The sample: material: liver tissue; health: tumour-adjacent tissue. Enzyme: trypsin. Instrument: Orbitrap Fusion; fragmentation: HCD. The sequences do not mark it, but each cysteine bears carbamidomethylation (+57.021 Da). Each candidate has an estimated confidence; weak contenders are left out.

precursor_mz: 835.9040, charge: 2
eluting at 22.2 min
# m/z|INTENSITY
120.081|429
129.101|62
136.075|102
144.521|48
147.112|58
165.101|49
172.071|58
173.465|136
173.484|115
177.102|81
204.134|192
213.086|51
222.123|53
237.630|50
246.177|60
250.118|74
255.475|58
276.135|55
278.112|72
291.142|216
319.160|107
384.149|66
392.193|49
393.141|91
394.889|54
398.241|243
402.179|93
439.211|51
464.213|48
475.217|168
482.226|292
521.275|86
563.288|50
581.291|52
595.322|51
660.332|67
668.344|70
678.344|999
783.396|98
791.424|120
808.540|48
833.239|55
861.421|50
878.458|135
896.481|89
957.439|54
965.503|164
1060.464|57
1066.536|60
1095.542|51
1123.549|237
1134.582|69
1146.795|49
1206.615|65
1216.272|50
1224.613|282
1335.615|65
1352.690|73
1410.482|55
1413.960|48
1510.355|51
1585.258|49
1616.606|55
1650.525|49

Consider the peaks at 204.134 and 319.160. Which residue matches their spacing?
The distance between the peaks is 115.026, which fits the residue mass of aspartate (D), 115.027.

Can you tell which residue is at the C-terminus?
K (lysine).

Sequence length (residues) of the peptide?
17 residues.

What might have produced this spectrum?
GGGFQTGTSSLPVYDGK (0.99)

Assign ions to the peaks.
147.112: y1
204.134: y2
319.160: y3
482.226: y4
581.291: y5
678.344: y6
791.424: y7
878.458: y8
965.503: y9
1066.536: y10
1123.549: y11
1224.613: y12
172.071: b3
129.101: y1-H2O
464.213: y4-H2O
563.288: y5-H2O
660.332: y6-H2O
861.421: y8-NH3
1206.615: y12-H2O
1335.615: b14-NH3
276.135: int. FQ
475.217: int. PVYD
120.081: imm. F
136.075: imm. Y

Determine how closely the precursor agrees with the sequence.
The calculated value is m/z 835.9047, and the resulting error is -0.8 ppm.

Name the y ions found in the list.
y1, y2, y3, y4, y5, y6, y7, y8, y9, y10, y11 and y12.

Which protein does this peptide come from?
Cholinesterase (Bche, Q03311), residues 144 to 160.